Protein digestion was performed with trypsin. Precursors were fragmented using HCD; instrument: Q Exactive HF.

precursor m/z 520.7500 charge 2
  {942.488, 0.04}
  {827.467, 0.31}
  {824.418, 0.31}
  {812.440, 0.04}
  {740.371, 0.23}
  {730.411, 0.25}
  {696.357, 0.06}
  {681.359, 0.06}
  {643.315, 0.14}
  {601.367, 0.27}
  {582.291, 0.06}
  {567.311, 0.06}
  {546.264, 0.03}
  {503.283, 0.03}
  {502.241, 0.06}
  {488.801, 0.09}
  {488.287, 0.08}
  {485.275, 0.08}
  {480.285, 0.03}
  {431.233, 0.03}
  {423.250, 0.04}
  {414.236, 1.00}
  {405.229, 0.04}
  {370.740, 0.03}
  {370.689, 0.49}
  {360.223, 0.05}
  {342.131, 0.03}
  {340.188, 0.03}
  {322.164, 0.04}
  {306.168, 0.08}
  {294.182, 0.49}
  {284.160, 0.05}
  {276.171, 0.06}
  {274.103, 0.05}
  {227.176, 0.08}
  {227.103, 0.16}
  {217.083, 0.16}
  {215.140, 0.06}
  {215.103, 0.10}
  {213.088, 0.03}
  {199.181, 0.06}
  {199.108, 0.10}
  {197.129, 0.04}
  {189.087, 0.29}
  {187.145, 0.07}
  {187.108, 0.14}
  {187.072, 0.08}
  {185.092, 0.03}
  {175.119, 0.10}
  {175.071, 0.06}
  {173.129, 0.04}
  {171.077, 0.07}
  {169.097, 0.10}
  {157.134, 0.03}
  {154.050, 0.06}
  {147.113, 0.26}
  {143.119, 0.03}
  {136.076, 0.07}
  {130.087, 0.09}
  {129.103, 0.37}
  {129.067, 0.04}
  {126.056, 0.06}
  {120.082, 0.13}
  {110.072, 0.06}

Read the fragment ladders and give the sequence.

For precursor m/z 520.7500 and charge 2+: neutral mass 1039.485 Da.

y ions read from the C-terminal end; the starting point is water plus a proton (19.018):
y1 147.113: +128.095 = K
y2 294.182: +147.069 = F
y4 480.285: +186.103 = possibly S + V
y5 567.311: +87.026 = S
y6 696.357: +129.046 = E
y? 824.418: +128.061 = possibly Q, or A + G
MH+ exceeds the last y ion by 216.07, corresponding to possibly D + T, or E + S

b ions in order from the N-terminus, measured from a proton (1.007):
b2 217.083: +216.076 = possibly D + T, or E + S
b3 274.103: +57.020 = G

Between the cleavages of b 274.103 and y 696.357, by the precursor mass: 71.04 = A

Putting the steps together: [216.076]GAES[186.103]FK. This is not a full sequence.

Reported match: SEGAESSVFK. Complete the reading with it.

216.076: SE, 216.075 by calculation
186.103: SV, 186.100 by calculation
The whole peptide comes to 1039.482 Da, against 1039.485 measured.

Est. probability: 0.99
Assignments:
147.113 y1
294.182 y2
480.285 y4
567.311 y5
284.160 y5^2
696.357 y6
824.418 y8
217.083 b2
274.103 b3
129.103 y1-H2O
130.087 y1-NH3
276.171 y2-H2O
189.087 a2
120.082 imm. F